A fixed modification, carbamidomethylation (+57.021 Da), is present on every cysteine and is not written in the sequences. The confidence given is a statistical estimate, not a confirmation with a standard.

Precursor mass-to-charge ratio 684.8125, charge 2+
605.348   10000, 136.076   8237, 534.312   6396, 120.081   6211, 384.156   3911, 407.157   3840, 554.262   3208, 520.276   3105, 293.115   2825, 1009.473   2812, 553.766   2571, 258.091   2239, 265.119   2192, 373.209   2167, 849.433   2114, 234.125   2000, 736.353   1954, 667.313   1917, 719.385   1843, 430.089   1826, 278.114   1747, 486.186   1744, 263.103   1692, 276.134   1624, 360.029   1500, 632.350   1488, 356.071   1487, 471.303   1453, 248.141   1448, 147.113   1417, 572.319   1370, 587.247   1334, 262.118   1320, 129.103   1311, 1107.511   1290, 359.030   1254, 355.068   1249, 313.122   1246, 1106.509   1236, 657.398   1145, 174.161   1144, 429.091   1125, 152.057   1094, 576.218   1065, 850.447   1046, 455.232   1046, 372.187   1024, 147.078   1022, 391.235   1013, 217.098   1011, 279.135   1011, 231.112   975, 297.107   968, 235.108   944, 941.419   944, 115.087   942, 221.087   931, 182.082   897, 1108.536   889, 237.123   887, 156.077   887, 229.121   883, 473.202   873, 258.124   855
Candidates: {"FDPCITDFPEK": 0.99}
Elemental formula: C62H89N13O20S; Error: +2.7 ppm; Intensity explained: 24%; Bonds covered: 7 of 10; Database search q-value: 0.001; From protein: Sorting nexin-17 (snx17, Q5RID7); Taxon: Danio rerio; Stretches of unproven order: F1-D2, T6-D7, P9-E10
Annotated peaks: 120.081 is F immonium; 129.103 is y1-H2O; 147.113 is y1; 235.108 is a2; 263.103 is b2; 373.209 is y3; 520.276 is y4; 553.766 is y9++; 587.247 is internal PCITD; 736.353 is y6; 849.433 is y7; 1009.473 is y8; 1106.509 is y9; 1107.511 is y9 iso1

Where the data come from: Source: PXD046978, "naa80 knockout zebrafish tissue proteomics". The sample was prepared from Danio rerio. Recorded for this sample: material: gut; genotype: wild type. For digestion, trypsin was used. Spectra were acquired by HCD fragmentation; the instrument was Orbitrap Exploris 480.